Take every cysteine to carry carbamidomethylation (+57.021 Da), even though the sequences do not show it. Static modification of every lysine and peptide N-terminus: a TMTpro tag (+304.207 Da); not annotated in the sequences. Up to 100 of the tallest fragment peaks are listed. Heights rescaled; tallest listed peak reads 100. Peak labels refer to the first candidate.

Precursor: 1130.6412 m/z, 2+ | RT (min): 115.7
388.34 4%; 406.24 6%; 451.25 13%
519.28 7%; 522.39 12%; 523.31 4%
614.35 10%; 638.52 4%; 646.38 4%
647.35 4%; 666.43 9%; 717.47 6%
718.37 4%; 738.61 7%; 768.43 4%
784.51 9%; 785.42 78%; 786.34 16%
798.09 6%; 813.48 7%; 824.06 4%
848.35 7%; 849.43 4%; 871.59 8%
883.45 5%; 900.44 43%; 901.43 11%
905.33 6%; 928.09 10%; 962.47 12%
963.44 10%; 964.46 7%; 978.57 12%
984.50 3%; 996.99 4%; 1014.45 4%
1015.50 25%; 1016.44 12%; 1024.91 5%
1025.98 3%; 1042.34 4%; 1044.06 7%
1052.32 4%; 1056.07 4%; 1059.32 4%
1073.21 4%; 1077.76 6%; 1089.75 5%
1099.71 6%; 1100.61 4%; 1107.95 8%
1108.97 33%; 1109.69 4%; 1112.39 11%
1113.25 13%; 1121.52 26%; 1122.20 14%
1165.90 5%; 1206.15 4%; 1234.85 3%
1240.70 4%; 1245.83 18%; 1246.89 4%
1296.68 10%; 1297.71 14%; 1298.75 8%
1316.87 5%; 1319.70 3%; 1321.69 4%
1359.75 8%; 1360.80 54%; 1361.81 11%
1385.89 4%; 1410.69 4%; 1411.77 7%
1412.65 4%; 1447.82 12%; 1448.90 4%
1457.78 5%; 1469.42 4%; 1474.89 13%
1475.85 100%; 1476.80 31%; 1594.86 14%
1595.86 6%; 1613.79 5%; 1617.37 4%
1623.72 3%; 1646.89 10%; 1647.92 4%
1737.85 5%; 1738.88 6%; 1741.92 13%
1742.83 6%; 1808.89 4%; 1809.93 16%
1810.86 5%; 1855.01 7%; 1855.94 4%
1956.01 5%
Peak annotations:
451.25: y1
614.35: y2
785.42: y4
900.44: y5
1015.50: y6
1447.82: y7
1594.86: y8
798.09: y8(2+)
1741.92: y9
871.59: y9(2+)
1855.01: y10
928.09: y10(2+)
406.24: b1
519.28: b2
666.43: b3
813.48: b4
1245.83: b5
1360.80: b6
1475.85: b7
1646.89: b9
1809.93: b10
768.43: y4-NH3
883.45: y5-NH3
1457.78: b7-H2O
638.52: a3
1121.52: precursor-H2O(2+)
786.34: y4 13C
901.43: y5 13C
1016.44: y6 13C
1246.89: b5 13C
1361.81: b6 13C
1448.90: y7 13C
1476.80: b7 13C
1595.86: y8 13C
1647.92: b9 13C
1742.83: y9 13C
1810.86: b10 13C
1855.94: y10 13C
Call: TIFFKDDGNYK
Confidence: 0.99
Calculated mass: 2259.2721 Da; Mass error: -1.9 ppm; Matched intensity: 61%; Bond coverage: 9 of 10; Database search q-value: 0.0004; Source protein: Green fluorescent protein (GFP, P42212)

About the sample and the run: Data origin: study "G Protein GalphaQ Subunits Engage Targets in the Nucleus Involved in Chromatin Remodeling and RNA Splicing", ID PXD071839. The analysed material came from Homo sapiens. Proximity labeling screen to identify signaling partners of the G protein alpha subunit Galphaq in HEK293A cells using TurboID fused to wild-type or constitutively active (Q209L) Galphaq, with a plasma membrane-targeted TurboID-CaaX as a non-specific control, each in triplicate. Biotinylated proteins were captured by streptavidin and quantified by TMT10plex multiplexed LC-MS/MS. Protease for the digest: trypsin. The peptide ions were fragmented by CID; the mass spectrometer was Orbitrap Fusion. Fragment m/z values are accurate only to about 0.5.